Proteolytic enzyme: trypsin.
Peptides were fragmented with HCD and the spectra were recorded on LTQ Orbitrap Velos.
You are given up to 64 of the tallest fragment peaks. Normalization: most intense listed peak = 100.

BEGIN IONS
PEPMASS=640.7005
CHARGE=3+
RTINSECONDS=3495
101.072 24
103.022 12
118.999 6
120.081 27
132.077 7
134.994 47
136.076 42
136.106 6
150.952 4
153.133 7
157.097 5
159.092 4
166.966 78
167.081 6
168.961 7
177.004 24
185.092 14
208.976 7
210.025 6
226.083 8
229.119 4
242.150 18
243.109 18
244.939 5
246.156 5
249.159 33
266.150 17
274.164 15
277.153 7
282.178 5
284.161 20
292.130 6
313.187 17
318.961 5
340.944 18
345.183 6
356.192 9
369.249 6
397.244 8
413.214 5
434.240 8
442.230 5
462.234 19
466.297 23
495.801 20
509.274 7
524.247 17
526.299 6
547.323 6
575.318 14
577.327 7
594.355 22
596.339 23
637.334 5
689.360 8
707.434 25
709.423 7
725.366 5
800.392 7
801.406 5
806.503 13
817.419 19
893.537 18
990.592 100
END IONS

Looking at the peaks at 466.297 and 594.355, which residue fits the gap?
The gap amounts to 128.058; the matching residue is glutamine (Q) at residue mass 128.059.

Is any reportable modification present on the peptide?
Yes, the peptide is modified: a heavy SILAC label on K17.

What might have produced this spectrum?
LYQGINQLPSVIQALEK[+6.0201]
Match probability: 0.99

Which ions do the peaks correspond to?
imm Q: 101.072
imm Y: 136.076
y1-NH3: 136.106
y1: 153.133
PS-CO internal: 157.097
PS-H2O internal: 167.081
PS internal: 185.092
QL internal: 242.150
NQ internal: 243.109
a2: 249.159
PSV-H2O internal: 266.150
b2: 277.153
y2: 282.178
PSV internal: 284.161
YQ internal: 292.130
IQA internal: 313.187
INQ internal: 356.192
LPSV internal: 397.244
QGIN internal: 413.214
a4: 434.240
QALE internal: 442.230
b4: 462.234
y4: 466.297
y9^2: 495.801
a5: 547.323
b5: 575.318
y5-NH3: 577.327
y5: 594.355
PSVIQA internal: 596.339
b6: 689.360
y6: 707.434
b7-NH3: 800.392
y7: 806.503
b7: 817.419
y8: 893.537
y9: 990.592